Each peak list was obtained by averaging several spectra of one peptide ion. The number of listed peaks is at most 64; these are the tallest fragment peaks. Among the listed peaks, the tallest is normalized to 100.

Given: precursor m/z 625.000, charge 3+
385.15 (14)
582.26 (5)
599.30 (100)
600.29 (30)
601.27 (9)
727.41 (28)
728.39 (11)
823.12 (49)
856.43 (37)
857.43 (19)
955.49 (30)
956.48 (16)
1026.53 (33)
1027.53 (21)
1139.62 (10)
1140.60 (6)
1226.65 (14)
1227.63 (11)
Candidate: DLSSMLSLAVEKPGAAAGR (highly likely, 90%)
Chemical formula: C79H137N23O27S | Calculated mass: 1871.9775 Da | Share of listed intensity explained: 98% | Bonds covered: 8 of 18 | Order taken from the database: D1-L2, S3-L6, P13-R19
Annotated peaks: 385.15: b4-18, 582.26: y7-17, 599.30: y7, 600.29: y7 isotope, 727.41: y8, 728.39: y8 isotope, 823.12: y17^2, 856.43: y9, 857.43: y9 isotope, 955.49: y10, 956.48: y10 isotope, 1026.53: y11, 1027.53: y11 isotope, 1139.62: y12, 1140.60: y12 isotope, 1226.65: y13, 1227.63: y13 isotope

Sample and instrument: Source organism: Zea mays. The data were collected using HCD fragmentation. Expect fragment mass errors of up to 0.5 m/z.